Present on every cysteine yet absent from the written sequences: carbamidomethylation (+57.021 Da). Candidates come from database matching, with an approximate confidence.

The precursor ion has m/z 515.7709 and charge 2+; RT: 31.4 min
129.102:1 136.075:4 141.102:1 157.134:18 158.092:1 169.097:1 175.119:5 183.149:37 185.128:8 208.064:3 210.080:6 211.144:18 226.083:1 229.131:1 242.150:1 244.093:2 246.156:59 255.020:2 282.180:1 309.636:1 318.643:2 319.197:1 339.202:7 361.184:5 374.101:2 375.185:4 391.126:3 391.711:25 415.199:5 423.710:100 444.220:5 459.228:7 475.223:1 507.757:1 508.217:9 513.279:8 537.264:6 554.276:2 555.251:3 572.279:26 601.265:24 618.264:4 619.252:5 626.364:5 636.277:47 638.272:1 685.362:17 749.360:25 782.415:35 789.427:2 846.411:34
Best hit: LAPLQM(+15.99)DAR
Match confidence: 99%
Modifications: oxidation on M6
Calculated mass: 1029.5277 Da
Mass error: -0.5 ppm
Protein match: AT-rich interactive domain-containing protein 3B (ARID3B, Q8IVW6)
Protein positions: 20-28
Species: Homo sapiens
Stretches of unproven order: none
Interpreted peaks:
141.102 int(AP-CO)
157.134 a2
158.092 y1-NH3
169.097 int(AP)
175.119 y1
183.149 int(PL-CO)
185.128 b2
211.144 int(PL)
229.131 y2-NH3
242.150 int(LQ)
246.156 y2
282.180 b3
309.636 y5-H2O²⁺
318.643 y5²⁺
339.202 int(PLQ)
361.184 y3
375.185 y6²⁺
391.126 int(QM(+15.99)D)
391.711 y7-CH4SO²⁺
415.199 y7-NH3²⁺
423.710 y7²⁺
444.220 y4-CH4SO
459.228 y8²⁺
508.217 y4
572.279 y5-CH4SO
601.265 int(PLQM(+15.99)D)
618.264 y5-H2O
619.252 y5-NH3
636.277 y5
685.362 y6-CH4SO
749.360 y6
782.415 y7-CH4SO
846.411 y7
Likely co-fragmented peptide: ENYLGHTAK [z=2] - b2 244.093, y3 319.197, y5 513.279, y6 626.364, y7 789.427

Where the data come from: The sample derives from Homo sapiens. The fragments were produced by HCD.